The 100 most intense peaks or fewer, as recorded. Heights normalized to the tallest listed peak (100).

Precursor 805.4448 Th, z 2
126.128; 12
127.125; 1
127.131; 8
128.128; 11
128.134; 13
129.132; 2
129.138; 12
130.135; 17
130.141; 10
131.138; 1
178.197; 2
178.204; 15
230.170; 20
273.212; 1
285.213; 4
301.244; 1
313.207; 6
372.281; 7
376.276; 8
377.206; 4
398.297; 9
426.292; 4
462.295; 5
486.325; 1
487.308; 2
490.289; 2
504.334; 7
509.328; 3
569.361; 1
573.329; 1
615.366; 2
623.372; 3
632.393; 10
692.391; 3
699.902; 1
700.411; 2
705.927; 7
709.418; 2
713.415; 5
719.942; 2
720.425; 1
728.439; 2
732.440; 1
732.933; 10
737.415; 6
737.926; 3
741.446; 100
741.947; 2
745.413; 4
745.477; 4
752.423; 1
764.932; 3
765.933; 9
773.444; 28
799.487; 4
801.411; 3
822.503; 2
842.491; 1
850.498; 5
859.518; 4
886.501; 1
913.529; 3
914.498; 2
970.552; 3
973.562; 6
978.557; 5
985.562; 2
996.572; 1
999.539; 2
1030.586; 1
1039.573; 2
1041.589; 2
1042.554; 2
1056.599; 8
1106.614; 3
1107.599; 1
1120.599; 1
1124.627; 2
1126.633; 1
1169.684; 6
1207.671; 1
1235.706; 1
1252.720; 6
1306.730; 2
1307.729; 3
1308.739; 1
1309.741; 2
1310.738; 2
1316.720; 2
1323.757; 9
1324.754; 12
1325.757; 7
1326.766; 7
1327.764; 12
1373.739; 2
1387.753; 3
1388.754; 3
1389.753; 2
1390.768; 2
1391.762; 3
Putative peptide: [TMT6plex]-M[Oxidation]IM[Oxidation]NNIQQK[TMT6plex] (prob. 90%)
Modifications: a TMT 6/10/11-plex tag on the N-terminus, oxidation on M1, oxidation on M3 and a TMT 6/10/11-plex tag on K9 | Chemical formula: C62[13C]8H122N16[15N]2O20S2 | Theoretical neutral mass: 1608.8733 Da | Cleavages seen: 8 of 8 | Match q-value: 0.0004 | Protein: SEC24 homolog D, COPII coat complex component (Sec24d, Q6NXL1) | Taxon: Mus musculus
Assignments:
- y1, 376.276
- y2, 504.334
- y3, 632.393
- y4, 745.477
- y5, 859.518
- y6, 973.562
- y7, 1120.599
- b1, 377.206
- b2, 490.289
- y2-H2O, 486.325
- y2-NH3, 487.308
- y3-NH3, 615.366
- y5-NH3, 842.491
- y7-CH4SO, 1056.599
- y8-CH4SO, 1169.684
- b2-CH4SO, 426.292
- b3-CH4SO, 573.329
- b5-CH4SO, 801.411
- b6-CH4SO, 914.498
- b7-CH4SO, 1042.554
- a2, 462.295
- parent-CH4SO(2+), 773.444
- intact tag, 230.170
- reporter ion, 126.128
- reporter ion, 127.125
- reporter ion, 127.131
- reporter ion, 128.128
- reporter ion, 128.134
- reporter ion, 129.132
- reporter ion, 129.138
- reporter ion, 130.135
- reporter ion, 130.141
- reporter ion, 131.138

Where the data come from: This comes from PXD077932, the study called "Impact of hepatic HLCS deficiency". The sample under study is from Mus musculus. Sample conditions: run type: fraction series; material: liver; genotype: Hlcs floxed; time: 24 h fasted; tmt mix: eGFP-injected control and iCre-injected Hlcs liver knockout; fraction: 3. Protease: trypsin. Mass spectrometer: Orbitrap Fusion Lumos. Fragmentation method: HCD.